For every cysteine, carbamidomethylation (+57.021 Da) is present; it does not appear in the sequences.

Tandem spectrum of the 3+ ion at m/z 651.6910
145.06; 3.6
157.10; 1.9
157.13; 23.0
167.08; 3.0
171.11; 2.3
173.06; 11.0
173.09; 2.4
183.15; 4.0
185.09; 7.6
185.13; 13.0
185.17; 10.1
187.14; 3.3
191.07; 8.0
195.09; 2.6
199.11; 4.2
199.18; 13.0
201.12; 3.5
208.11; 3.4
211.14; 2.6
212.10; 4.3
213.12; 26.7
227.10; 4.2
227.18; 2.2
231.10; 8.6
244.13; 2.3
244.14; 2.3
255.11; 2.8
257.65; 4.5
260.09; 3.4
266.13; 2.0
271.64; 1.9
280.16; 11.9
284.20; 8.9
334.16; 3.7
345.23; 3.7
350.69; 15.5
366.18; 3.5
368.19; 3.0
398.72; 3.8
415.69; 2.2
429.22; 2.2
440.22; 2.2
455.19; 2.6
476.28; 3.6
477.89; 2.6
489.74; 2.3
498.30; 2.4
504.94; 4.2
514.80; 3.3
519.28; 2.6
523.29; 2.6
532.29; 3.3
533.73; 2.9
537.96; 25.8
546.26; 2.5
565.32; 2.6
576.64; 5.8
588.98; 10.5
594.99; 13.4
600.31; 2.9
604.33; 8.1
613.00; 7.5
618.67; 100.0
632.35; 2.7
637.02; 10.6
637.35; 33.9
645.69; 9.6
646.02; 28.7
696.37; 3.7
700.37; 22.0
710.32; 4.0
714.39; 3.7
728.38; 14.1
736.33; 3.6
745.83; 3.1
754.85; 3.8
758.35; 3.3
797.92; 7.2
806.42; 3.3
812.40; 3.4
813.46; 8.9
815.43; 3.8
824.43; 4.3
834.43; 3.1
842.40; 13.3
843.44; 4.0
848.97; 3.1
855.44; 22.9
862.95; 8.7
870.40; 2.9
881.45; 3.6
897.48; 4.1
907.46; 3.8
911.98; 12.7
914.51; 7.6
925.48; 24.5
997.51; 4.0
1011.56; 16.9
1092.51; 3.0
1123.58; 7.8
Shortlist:
  ILDRYYTPTISRERAV (90%)
Calculated mass: 1952.0480 Da | Precursor mass error: +1.6 ppm | Explained intensity: 32% | Protein's organism: Mus musculus | Stretches of unproven order: P8-T9, I10-E13, R14-V16
What each peak is: 171.11 -> y2-H2O, 199.18 -> a2, 227.18 -> b2, 345.23 -> y3, 498.30 -> b4, 514.80 -> y9++, 537.96 -> y13+++, 565.32 -> y10++, 645.69 -> prec-H2O+++, 646.02 -> prec-NH3+++, 700.37 -> y6-NH3, 728.38 -> y12++, 797.92 -> y13-NH3++, 813.46 -> y7-NH3, 824.43 -> b6, 855.44 -> y14-NH3++, 897.48 -> a7, 907.46 -> b7-H2O, 911.98 -> y15-NH3++, 914.51 -> y8-NH3, 925.48 -> b7, 1011.56 -> y9-NH3, 1123.58 -> b9

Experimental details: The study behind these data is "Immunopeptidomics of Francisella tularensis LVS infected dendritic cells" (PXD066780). Prep note: protease digestion skipped. Recorded on Q Exactive.